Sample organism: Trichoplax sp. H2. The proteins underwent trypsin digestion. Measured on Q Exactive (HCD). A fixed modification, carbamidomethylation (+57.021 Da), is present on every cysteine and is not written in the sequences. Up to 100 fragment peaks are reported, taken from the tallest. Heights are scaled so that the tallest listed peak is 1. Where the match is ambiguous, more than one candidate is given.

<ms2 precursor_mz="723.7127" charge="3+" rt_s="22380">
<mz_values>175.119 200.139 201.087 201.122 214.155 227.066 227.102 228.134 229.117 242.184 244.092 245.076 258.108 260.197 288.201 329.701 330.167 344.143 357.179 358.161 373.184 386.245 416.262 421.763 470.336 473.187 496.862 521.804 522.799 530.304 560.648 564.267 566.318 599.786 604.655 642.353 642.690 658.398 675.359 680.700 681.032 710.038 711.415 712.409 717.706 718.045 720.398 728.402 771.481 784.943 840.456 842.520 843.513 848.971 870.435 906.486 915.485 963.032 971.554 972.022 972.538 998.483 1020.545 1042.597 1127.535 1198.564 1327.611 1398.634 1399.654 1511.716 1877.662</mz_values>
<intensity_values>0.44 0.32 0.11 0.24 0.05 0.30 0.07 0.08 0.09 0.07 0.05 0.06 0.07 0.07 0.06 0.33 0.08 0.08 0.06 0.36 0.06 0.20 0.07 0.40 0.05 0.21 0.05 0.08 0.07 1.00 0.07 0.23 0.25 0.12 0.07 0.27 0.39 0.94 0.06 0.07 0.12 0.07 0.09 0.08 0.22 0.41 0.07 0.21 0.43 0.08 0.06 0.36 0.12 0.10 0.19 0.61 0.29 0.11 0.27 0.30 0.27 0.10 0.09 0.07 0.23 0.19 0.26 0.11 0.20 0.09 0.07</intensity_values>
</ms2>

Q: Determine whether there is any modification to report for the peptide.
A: Yes, record acetylation on the N-terminus.

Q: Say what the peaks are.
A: y_1 175.119; int. EA 201.087; int. DL-CO 201.122; b_2-H2O 227.066; int. DL 229.117; int. LK 242.184; int. DQ 244.092; b_2 245.076; int. QE 258.108; y_2 288.201; y_5(2+) 329.701; a_3 330.167; int. DLD 344.143; int. LDQ 357.179; b_3 358.161; y_6(2+) 386.245; y_3 416.262; y_7(2+) 421.763; b_4 473.187; y_9(2+) 521.804; y_4 530.304; b_9(2+) 564.267; b_10(2+) 599.786; y_16(3+) 642.353; y_16(3+)+i 642.690; y_5 658.398; y_17(3+) 680.700; y_17(3+)+i 681.032; p-H2O(3+) 717.706; p-NH3(3+) 718.045; y_12(2+) 728.402; y_6 771.481; y_13(2+) 784.943; y_14-NH3(2+) 840.456; y_7 842.520; y_14(2+) 848.971; b_7 870.435; y_15(2+) 906.486; y_16(2+) 963.032; y_8 971.554; b_8 998.483; y_17(2+) 1020.545; y_9 1042.597; b_9 1127.535; b_10 1198.564; b_11 1327.611; b_12 1398.634; b_13 1511.716

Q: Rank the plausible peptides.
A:
1. [Acetyl]-SDLDQLRQEAEALKNQIR, 0.99